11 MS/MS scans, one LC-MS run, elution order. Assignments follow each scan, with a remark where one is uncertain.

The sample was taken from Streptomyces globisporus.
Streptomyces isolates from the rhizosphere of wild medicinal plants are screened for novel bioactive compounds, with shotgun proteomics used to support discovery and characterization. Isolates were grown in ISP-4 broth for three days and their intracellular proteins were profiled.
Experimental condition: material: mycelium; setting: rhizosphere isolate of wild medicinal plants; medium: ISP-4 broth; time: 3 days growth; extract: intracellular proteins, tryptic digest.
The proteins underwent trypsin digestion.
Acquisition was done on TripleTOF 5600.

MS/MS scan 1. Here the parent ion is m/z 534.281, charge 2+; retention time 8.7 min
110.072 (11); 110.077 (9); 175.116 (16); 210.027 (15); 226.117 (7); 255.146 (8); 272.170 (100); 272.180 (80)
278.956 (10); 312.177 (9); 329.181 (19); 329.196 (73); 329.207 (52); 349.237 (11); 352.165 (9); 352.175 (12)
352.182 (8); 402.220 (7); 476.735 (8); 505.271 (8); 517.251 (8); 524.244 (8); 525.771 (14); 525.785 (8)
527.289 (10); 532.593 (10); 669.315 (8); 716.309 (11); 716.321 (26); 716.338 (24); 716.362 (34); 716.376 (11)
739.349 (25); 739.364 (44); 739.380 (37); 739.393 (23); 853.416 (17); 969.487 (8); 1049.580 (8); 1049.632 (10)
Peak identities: 175.12 [y1], 255.15 [y2-NH3], 272.17 [y2], 329.20 [y3], 524.24 [y5-NH3], 525.77 [prec-NH3(2+)], 527.29 [b4], 669.32 [y6], 739.38 [b6]
Candidates:
1. RLEQPDGPR (very high, 99%)

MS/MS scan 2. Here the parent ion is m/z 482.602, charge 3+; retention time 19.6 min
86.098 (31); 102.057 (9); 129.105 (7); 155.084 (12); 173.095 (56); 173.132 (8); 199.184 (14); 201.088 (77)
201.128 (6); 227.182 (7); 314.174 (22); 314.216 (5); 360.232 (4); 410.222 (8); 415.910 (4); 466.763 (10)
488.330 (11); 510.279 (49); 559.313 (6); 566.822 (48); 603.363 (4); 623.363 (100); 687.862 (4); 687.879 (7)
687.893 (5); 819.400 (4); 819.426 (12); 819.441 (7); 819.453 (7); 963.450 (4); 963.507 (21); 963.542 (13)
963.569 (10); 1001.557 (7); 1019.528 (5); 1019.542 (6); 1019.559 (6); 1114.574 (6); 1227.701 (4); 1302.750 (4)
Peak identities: 86.10 [immonium L/I], 173.10 [a2], 201.09 [b2], 314.17 [b3], 360.23 [y3], 410.22 [y7(2+)], 415.91 [y11(3+)], 466.76 [y8(2+)], 488.33 [y4], 510.28 [y9(2+)], 566.82 [y10(2+)], 603.36 [y5], 623.36 [y11(2+)], 687.88 [y12(2+)], 819.43 [y7], 1001.56 [y9-H2O], 1019.54 [y9], 1227.70 [y11-H2O]
Candidates:
1. AELLSLTDDKGRK (very high, 99%)

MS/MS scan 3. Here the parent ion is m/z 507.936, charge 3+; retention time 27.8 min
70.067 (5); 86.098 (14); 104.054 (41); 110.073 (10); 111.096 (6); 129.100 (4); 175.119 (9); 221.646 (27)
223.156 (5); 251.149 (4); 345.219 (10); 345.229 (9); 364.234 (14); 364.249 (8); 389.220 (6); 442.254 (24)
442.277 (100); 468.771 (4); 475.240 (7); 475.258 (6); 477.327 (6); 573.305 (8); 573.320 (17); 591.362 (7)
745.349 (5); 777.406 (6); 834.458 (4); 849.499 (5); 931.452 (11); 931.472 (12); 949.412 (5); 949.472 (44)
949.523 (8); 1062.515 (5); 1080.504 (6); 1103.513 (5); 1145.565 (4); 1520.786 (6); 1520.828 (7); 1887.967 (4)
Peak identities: 70.07 [immonium P], 86.10 [immonium L/I], 104.05 [immonium M], 110.07 [immonium H], 175.12 [y1], 221.65 [y4(2+)], 223.16 [int. IH-CO], 251.15 [int. IH], 345.23 [y3], 364.23 [b3], 389.22 [b7(2+)], 442.28 [y4], 475.24 [b9(2+)], 477.33 [b4], 573.32 [y5], 591.36 [b5], 834.46 [b8], 931.47 [b9-H2O], 949.47 [b9], 1062.52 [b10-H2O], 1080.50 [b10]
Candidates:
1. LIHINADGDMPGLR (high, 90%)

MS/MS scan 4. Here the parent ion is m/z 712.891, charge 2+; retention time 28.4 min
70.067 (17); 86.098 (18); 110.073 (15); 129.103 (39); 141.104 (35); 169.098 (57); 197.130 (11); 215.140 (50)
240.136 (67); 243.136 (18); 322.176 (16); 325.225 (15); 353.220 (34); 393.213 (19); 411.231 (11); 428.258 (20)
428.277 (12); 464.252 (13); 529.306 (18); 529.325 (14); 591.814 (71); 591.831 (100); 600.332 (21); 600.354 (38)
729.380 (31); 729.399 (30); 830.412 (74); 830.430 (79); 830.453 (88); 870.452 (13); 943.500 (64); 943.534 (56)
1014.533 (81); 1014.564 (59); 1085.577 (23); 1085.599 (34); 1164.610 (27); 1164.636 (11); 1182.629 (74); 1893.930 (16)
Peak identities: 70.07 [immonium P], 86.10 [immonium L/I], 141.10 [int. PA-CO], 169.10 [int. PA], 197.13 [int. PV], 215.14 [a2], 240.14 [int. PAA], 243.14 [b2], 322.18 [b3-H2O], 353.22 [int. LPAA], 393.21 [b4-H2O], 411.23 [b4], 428.26 [y4], 464.25 [b5-H2O], 529.31 [y5], 591.83 [y12(2+)], 600.35 [y6], 729.38 [y7], 830.43 [y8], 943.53 [y9], 1014.56 [y10], 1085.60 [y11], 1164.64 [y12-H2O], 1182.63 [y12]
Candidates:
1. ELPAALTEATGPVR (very high, 99%)

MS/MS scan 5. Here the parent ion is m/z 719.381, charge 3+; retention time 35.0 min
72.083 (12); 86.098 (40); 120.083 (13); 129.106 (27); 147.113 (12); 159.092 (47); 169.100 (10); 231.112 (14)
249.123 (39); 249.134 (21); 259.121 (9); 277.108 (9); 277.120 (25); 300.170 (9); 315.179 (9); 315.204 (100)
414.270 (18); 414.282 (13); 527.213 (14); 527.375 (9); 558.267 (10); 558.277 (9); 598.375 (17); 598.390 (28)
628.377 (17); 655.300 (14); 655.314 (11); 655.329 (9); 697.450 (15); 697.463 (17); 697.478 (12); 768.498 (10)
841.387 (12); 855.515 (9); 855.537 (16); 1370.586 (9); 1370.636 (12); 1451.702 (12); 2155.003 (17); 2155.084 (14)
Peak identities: 72.08 [immonium V], 86.10 [immonium L/I], 120.08 [immonium F], 147.11 [y1], 159.09 [immonium W], 249.12 [a2], 277.12 [b2], 300.17 [int. LW], 315.20 [y3], 414.27 [y4], 527.21 [int. PENAD], 558.27 [b4-H2O], 558.28 [b9(2+)], 598.39 [y6], 697.46 [y7], 768.50 [y8], 855.54 [y9], 1370.64 [b12-H2O]
Candidates:
1. EFLWKPENADASAVALVPAK (high, 90%)

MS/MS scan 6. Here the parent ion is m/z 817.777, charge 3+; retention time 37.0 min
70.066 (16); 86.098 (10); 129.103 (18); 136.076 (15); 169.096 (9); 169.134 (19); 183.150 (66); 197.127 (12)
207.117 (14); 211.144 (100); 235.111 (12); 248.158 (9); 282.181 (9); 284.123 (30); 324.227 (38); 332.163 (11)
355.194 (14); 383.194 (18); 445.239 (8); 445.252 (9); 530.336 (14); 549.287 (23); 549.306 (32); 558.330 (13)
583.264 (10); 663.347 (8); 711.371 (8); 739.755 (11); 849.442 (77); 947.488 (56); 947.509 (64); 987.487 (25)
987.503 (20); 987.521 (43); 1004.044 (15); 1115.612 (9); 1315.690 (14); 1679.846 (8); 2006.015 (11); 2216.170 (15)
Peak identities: 70.07 [immonium P], 86.10 [immonium L/I], 129.10 [y1-H2O], 136.08 [immonium Y], 235.11 [b2], 248.16 [y2], 282.18 [int. APL], 284.12 [int. PAD], 324.23 [int. PLL], 332.16 [b3], 355.19 [int. EKP], 445.24 [b4], 549.31 [y5], 558.33 [b5], 663.35 [y6], 849.44 [y16(2+)], 947.51 [y18(2+)], 987.52 [y9], 1004.04 [y19(2+)], 1115.61 [y10], 1315.69 [y12], 1679.85 [y16-H2O]
Candidates:
1. YAPLLPVPADVAEKPNINPGFTK (very high, 99%)

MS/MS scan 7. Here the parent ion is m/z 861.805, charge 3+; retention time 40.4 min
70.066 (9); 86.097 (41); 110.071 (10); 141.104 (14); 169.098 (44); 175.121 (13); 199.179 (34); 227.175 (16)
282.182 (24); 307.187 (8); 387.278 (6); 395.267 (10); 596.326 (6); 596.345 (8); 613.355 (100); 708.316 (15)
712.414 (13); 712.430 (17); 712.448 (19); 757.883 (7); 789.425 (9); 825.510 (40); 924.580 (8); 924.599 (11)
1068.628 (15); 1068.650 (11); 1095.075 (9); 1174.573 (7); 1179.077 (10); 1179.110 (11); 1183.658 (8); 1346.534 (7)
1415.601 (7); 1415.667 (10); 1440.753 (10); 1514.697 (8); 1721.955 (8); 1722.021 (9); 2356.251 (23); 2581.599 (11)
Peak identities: 70.07 [immonium P], 86.10 [immonium L/I], 110.07 [immonium H], 169.10 [int. PA], 175.12 [y1], 199.18 [a2], 227.18 [b2], 282.18 [int. LPA], 307.19 [y5(2+)], 387.28 [y3], 395.27 [b4], 596.35 [y5-NH3], 613.36 [y5], 712.43 [y6], 825.51 [y7], 924.58 [y8], 1068.65 [y10], 1095.08 [y19(2+)], 1179.11 [y21(2+)], 1183.66 [y11], 1440.75 [y13]
Candidates:
1. ILPAILEQHQQEDGSVLVPEVLR (very high, 99%)

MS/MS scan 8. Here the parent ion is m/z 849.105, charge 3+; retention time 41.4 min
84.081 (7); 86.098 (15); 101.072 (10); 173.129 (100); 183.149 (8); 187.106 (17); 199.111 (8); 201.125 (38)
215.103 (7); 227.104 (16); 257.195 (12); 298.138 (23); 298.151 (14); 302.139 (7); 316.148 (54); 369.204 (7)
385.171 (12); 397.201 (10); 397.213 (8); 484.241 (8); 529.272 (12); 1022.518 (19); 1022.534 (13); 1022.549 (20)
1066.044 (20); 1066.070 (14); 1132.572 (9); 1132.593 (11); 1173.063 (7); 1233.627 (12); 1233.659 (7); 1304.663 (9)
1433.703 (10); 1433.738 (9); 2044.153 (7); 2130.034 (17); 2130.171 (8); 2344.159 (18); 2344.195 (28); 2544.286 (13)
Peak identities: 84.08 [immonium K-NH3], 86.10 [immonium L/I], 173.13 [a2], 187.11 [int. VS], 201.13 [b2], 215.10 [int. VD], 227.10 [int. PE], 298.14 [b3-H2O], 316.15 [b3], 385.17 [int. SPEA], 397.21 [b4-H2O], 484.24 [b5-H2O], 1022.53 [y20(2+)], 1066.04 [y21(2+)], 1132.59 [y11], 1233.66 [y12], 1304.66 [y13], 1433.74 [y14]
Candidates:
1. TVDVSPEAVTIEATGGADKLEAMLK (high, 90%)

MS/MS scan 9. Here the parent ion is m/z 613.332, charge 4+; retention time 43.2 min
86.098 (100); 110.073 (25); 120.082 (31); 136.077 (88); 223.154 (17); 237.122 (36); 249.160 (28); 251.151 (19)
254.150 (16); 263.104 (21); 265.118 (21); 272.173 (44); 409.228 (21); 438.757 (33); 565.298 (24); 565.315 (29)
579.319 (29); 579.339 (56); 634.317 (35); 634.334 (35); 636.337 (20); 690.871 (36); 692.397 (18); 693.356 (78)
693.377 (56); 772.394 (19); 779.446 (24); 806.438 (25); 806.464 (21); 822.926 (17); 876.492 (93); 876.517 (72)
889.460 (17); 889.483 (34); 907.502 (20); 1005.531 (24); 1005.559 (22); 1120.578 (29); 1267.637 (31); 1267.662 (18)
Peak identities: 86.10 [immonium L/I], 110.07 [immonium H], 120.08 [immonium F], 136.08 [immonium Y], 223.15 [a2], 237.12 [int. TY-CO], 251.15 [b2], 263.10 [int. FD], 265.12 [int. TY], 272.17 [y2], 409.23 [y3], 438.76 [y8(2+)], 565.32 [b6], 579.34 [y5], 634.32 [y11(2+)], 636.34 [b7], 690.87 [y12(2+)], 693.38 [b8], 772.39 [y13(2+)], 779.45 [y7], 806.46 [b9], 822.93 [y14(2+)], 876.52 [y8], 889.48 [b10-H2O], 907.50 [b10], 1005.56 [y9], 1120.58 [y10], 1267.64 [y11]
Candidates:
1. HLGSGLAGLTYIFDEPSIGLHPR (high, 90%)

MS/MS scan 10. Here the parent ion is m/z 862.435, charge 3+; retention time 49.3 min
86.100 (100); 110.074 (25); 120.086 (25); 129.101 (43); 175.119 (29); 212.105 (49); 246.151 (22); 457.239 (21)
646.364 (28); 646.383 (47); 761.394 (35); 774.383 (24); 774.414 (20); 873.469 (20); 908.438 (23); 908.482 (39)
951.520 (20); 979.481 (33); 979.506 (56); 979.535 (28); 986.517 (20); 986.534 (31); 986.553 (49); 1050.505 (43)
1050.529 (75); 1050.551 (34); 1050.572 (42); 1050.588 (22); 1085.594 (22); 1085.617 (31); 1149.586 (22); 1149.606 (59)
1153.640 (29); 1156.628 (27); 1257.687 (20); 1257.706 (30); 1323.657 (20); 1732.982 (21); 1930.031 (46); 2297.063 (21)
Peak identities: 175.12 [y1], 646.36 [y6], 761.39 [y7], 908.48 [y8], 979.51 [y9], 1050.55 [y10], 1149.61 [y11], 1323.66 [b12]
Candidates:
1. VEKPQAVDNIDNIVAAFDGIMVAR (high, 90%)

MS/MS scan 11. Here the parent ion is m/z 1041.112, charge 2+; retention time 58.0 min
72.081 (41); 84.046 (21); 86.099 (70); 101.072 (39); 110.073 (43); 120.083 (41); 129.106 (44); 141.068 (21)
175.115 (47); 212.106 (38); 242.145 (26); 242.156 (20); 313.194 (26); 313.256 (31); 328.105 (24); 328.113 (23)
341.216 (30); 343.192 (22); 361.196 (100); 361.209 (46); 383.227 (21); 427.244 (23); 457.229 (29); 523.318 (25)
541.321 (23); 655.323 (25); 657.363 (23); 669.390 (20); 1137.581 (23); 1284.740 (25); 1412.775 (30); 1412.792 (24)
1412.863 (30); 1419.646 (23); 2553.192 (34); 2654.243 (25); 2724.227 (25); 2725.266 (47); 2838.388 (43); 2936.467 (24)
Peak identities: 72.08 [immonium V], 86.10 [immonium L/I], 101.07 [immonium Q], 523.32 [b6-H2O], 669.39 [b7], 1412.86 [y14]
Candidates:
1. VVGTALQGALVDLVDLSLVAK (low, 60%)